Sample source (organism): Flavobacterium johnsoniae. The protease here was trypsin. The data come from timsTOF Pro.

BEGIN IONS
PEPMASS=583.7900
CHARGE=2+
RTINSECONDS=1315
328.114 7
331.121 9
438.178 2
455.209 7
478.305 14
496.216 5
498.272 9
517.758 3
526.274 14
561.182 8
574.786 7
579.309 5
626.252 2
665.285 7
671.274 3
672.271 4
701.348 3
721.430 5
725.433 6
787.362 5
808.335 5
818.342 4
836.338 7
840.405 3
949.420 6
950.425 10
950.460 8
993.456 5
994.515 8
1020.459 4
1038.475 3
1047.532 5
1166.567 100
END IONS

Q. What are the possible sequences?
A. DGGDTDKFLAK, probability 99%

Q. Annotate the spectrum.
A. {"1166.567": "parent", "478.305": "y4", "526.274": "y10++", "561.182": "b6", "994.515": "y9", "574.786": "parent-H2O++", "836.338": "b8", "949.420": "b9", "721.430": "y6", "818.342": "b8-H2O", "1020.459": "b10", "671.274": "b7-H2O", "517.758": "y10-NH3++"}

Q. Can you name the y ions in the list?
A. y4, y6, y9 and y10.

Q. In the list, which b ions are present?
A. b6, b8, b9 and b10.